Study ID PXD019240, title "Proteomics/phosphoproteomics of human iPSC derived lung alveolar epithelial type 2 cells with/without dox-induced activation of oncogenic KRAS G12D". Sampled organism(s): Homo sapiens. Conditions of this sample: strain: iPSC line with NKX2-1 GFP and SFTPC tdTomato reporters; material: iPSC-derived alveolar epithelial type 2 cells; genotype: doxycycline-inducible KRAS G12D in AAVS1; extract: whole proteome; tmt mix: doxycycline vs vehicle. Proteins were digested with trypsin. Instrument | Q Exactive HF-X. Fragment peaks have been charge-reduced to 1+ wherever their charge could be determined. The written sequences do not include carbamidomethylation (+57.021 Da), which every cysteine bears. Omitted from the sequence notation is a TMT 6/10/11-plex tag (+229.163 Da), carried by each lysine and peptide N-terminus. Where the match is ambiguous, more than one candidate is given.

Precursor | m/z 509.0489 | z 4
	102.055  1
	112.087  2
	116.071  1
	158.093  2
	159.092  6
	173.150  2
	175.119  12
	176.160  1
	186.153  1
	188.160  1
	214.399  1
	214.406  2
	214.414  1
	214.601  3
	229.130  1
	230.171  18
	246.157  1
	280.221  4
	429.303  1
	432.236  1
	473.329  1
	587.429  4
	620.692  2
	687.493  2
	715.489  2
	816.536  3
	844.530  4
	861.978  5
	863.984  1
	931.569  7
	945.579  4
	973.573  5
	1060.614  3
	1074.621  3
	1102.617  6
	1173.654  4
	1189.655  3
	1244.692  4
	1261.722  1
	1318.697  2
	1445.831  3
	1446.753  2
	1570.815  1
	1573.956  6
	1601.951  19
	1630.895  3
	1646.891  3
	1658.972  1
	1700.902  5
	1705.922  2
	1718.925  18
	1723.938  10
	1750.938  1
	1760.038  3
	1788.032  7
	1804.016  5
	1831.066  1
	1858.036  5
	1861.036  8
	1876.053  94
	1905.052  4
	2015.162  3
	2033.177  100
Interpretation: KQEEEAAKWAR (secure, 99%)
Modified residues: only the fixed ones; Theoretical neutral mass: 2032.1674 Da; Precursor mass error: -0.4 ppm; Matched intensity: 55%; Bonds covered: 10 of 10; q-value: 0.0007; Measured neutral mass: 2032.166 Da
Matched peaks:
  102.055 immonium E
  112.087 immonium R-17
  158.093 y1-17
  159.092 immonium W
  175.119 y1
  229.130 y2-17
  230.171 whole tag
  246.157 y2
  432.236 y3
  587.429 b1
  687.493 a2
  715.489 b2
  816.536 a3
  844.530 b3
  931.569 y6
  945.579 a4
  973.573 b4
  1060.614 y7
  1074.621 a5
  1102.617 b5
  1173.654 b6
  1189.655 y8
  1244.692 b7
  1318.697 y9
  1446.753 y10
  1573.956 a8
  1601.951 b8
  1760.038 a9
  1788.032 b9
  2033.177 parent